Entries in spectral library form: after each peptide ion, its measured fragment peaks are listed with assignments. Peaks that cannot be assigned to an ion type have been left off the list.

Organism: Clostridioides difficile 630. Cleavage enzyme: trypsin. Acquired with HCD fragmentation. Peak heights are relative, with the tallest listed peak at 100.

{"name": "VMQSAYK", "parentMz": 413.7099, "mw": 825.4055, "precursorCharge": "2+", "mz_values": [101.071, 104.054, 129.103, 130.086, 136.076, 147.113, 198.087, 203.122, 216.098, 231.116, 260.107, 269.123, 287.135, 292.165, 310.177, 381.212, 418.177, 450.201, 468.246, 578.296, 579.278, 596.304, 727.344], "intensity_values": [12, 30, 32, 7, 49, 33, 6, 100, 14, 7, 13, 7, 15, 5, 41, 14, 5, 5, 45, 24, 55, 53, 73], "ion": ["Q immonium", "M immonium", "y1-H2O", "y1-NH3", "Y immonium", "y1", "internal QS-H2O", "a2", "internal QS", "b2", "internal MQ", "internal QSA-H2O", "internal QSA", "y2-H2O", "y2", "y3", "internal MQSA", "internal QSAY", "y4", "y5-H2O", "y5-NH3", "y5", "y6"]}
Match confidence: near certain, 99%

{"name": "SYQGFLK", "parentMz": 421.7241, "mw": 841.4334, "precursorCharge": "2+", "mz_values": [101.071, 120.081, 129.102, 130.086, 136.076, 147.113, 177.102, 186.087, 205.097, 223.108, 242.186, 251.102, 260.197, 292.128, 333.156, 378.208, 407.265, 446.239, 464.287, 575.319, 592.345, 755.411], "intensity_values": [5, 8, 9, 7, 28, 15, 2, 4, 4, 100, 2, 4, 12, 2, 14, 1, 4, 4, 18, 29, 18, 3], "ion": ["Q immonium", "F immonium", "y1-H2O", "y1-NH3", "Y immonium", "y1", "internal GF-CO", "internal QG", "internal GF", "a2", "y2-H2O", "b2", "y2", "internal YQ", "internal QGF", "y6(2+)", "y3", "internal QGFL", "y4", "y5-NH3", "y5", "y6"]}
Match confidence: near certain, 99%

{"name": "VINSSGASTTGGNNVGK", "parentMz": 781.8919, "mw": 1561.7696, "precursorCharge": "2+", "mz_values": [174.087, 185.165, 202.083, 204.134, 213.161, 228.134, 303.202, 327.203, 645.332, 746.378, 847.430, 934.463, 1005.487, 1062.512, 1149.548, 1236.576, 1237.583, 1350.612, 1351.620], "intensity_values": [10, 100, 26, 39, 52, 12, 8, 31, 42, 25, 24, 56, 8, 65, 27, 31, 42, 27, 41], "ion": ["internal NS-CO", "a2", "internal NS", "y2", "b2", "internal IN", "y3", "b3", "y7", "y8", "y9", "y10", "y11", "y12", "y13", "y14", "y14 M+1", "y15", "y15 M+1"]}
Match confidence: near certain, 99%

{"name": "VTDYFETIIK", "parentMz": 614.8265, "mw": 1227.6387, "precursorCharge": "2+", "mz_values": [102.055, 120.081, 129.102, 130.086, 136.076, 147.112, 173.128, 183.113, 201.123, 217.081, 251.103, 260.196, 279.096, 298.139, 316.150, 360.154, 378.164, 474.328, 555.206, 603.367, 750.441, 913.501, 1028.531, 1129.581], "intensity_values": [8, 27, 26, 6, 29, 22, 100, 6, 57, 9, 10, 24, 7, 24, 10, 12, 11, 22, 7, 10, 44, 41, 77, 40], "ion": ["E immonium", "F immonium", "y1-H2O", "y1-NH3", "Y immonium", "y1", "a2", "b2-H2O", "b2", "internal TD", "internal DY-CO", "y2", "internal DY", "b3-H2O", "b3", "internal FET-H2O", "internal FET", "y4", "internal DYFE", "y5", "y6", "y7", "y8", "y9"]}
Match confidence: near certain, 99%

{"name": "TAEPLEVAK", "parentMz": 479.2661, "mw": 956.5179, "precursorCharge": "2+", "mz_values": [102.055, 129.102, 130.087, 145.097, 147.113, 173.092, 201.123, 218.151, 317.219, 328.702, 340.187, 439.256, 446.264, 559.351, 656.398, 785.441], "intensity_values": [6, 29, 9, 100, 24, 73, 7, 5, 9, 7, 32, 9, 9, 7, 69, 19], "ion": ["E immonium", "y1-H2O", "y1-NH3", "a2", "y1", "b2", "y2-NH3", "y2", "y3", "y6(2+)", "internal EPL", "internal PLEV", "y4", "y5", "y6", "y7"]}
Match confidence: near certain, 99%

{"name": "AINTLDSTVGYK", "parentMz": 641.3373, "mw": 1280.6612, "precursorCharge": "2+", "mz_values": [129.102, 157.134, 185.128, 367.199, 466.268, 654.343, 769.368, 882.459, 983.499, 984.503, 1080.526, 1097.547], "intensity_values": [29, 100, 34, 17, 13, 28, 39, 42, 26, 28, 11, 32], "ion": ["y1-H2O", "a2", "b2", "y3", "y4", "y6", "y7", "y8", "y9", "y9 M+1", "y10-NH3", "y10"]}
Match confidence: near certain, 99%